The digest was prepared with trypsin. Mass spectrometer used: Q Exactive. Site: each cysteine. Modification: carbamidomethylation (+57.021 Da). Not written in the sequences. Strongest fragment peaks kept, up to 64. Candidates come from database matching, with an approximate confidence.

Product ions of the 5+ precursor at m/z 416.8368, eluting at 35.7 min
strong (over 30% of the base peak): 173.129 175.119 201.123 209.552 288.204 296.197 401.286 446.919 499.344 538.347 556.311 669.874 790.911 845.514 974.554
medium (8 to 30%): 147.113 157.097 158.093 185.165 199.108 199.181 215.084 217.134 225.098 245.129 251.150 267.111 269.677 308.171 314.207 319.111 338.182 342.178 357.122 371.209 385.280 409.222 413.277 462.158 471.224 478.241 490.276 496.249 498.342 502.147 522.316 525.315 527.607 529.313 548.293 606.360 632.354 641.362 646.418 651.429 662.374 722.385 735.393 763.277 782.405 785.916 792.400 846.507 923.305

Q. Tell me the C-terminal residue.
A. Residue: arginine (R).

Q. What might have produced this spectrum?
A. ISLVPTMGGLHEGHLHLIR
Certainty: confident
Competing matches: none close

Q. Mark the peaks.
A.
| m/z | ion |
|---|---|
| 175.12 | y_1+ |
| 288.20 | y_2+ |
| 401.29 | y_3+ |
| 538.35 | y_4+ |
| 269.68 | y_4++ |
| 651.43 | y_5+ |
| 845.51 | y_7+ |
| 974.55 | y_8+ |
| 556.31 | y_9++ |
| 371.21 | y_9+++ |
| 641.36 | y_11++ |
| 669.87 | y_12++ |
| 446.92 | y_12+++ |
| 735.39 | y_13++ |
| 785.92 | y_14++ |
| 201.12 | b_2+ |
| 314.21 | b_3+ |
| 413.28 | b_4+ |
| 158.09 | y_1-NH3+ |
| 632.35 | y_11-H2O++ |
| 296.20 | b_3-H2O+ |
| 173.13 | a_2+ |
| 385.28 | a_4+ |
| 199.11 | int(PT) |
| 251.15 | int(LH) |
| 267.11 | int(HE) |
| 308.17 | int(GLH) |

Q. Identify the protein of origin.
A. Pantoate--beta-alanine ligase (TGGT1_265870A, S7VQB3), residues 134 to 152.

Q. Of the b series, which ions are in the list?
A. b2, b3 and b4.

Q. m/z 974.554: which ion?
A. The signal at m/z 974.554 is annotated y_8+: the last 8 residues (EGHLHLIR), charge 1+.